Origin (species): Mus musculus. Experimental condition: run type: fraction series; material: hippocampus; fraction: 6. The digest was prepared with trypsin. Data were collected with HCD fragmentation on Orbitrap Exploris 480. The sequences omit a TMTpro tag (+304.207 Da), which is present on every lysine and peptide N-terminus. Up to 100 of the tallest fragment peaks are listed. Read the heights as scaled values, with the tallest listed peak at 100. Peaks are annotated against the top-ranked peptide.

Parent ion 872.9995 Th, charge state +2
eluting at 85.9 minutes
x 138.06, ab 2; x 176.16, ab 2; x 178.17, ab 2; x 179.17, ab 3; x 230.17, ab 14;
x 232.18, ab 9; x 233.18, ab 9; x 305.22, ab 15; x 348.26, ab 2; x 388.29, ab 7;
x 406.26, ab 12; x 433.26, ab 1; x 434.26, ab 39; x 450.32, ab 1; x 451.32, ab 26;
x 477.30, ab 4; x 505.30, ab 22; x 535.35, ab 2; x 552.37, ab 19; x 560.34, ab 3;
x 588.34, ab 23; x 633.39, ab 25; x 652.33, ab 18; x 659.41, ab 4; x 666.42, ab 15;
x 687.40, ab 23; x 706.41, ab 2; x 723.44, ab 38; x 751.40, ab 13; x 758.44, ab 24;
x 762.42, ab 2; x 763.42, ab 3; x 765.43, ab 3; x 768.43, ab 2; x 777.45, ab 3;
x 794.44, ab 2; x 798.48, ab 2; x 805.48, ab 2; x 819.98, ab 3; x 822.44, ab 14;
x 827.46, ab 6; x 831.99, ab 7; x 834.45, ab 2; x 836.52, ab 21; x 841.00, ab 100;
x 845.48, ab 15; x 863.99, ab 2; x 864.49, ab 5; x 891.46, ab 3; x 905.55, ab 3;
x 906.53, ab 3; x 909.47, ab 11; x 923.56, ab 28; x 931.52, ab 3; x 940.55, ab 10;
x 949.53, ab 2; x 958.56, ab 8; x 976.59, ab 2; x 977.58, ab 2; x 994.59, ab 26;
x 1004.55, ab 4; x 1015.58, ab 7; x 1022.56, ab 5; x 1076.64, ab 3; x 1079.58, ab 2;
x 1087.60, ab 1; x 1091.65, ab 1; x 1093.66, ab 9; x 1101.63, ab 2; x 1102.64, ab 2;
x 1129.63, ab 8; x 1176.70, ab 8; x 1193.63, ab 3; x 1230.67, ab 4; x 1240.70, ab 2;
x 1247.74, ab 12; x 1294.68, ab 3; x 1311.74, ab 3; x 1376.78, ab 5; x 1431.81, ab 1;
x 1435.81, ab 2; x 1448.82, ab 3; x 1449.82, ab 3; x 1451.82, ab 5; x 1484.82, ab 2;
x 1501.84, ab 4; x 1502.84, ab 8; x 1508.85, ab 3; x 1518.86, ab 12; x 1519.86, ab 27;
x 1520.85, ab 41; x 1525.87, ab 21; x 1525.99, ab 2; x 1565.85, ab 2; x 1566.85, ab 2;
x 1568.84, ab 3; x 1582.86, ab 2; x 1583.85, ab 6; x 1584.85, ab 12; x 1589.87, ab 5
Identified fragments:
305.22 → whole tag
406.26 → a_1
434.26 → b_1
451.32 → y_1
477.30 → a_2
505.30 → b_2
535.35 → y_2-17
552.37 → y_2
588.34 → b_3-64
652.33 → b_3
666.42 → y_3
687.40 → b_4-64
706.41 → y_4-17
723.44 → y_4
751.40 → b_4
758.44 → b_5-64
794.44 → a_5
822.44 → b_5
836.52 → y_5
841.00 → precursor-64^2
845.48 → b_6-64
863.99 → precursor-18^2
864.49 → precursor-17^2
891.46 → b_6-18
905.55 → y_6-18
906.53 → y_6-17
909.47 → b_6
923.56 → y_6
958.56 → b_7-64
976.59 → y_7-18
994.59 → y_7
1004.55 → b_7-18
1015.58 → b_8-64
1022.56 → b_7
1076.64 → y_8-17
1079.58 → b_8
1093.66 → y_8
1129.63 → b_9-64
1176.70 → y_9-64
1193.63 → b_9
1230.67 → b_10-64
1240.70 → y_9
1247.74 → y_10-64
1294.68 → b_10
1311.74 → y_10
Plausible peptides: {"EAM[+15.9949]VASLGNTK": "99%"}
Modified residues: oxidation on M3; Chemical formula: C62[13C]14H131N15[15N]4O24S; Protein: Adenylate kinase isoenzyme 5 (Ak5, Q920P5); Protein's organism: Mus musculus; Stretches of unproven order: none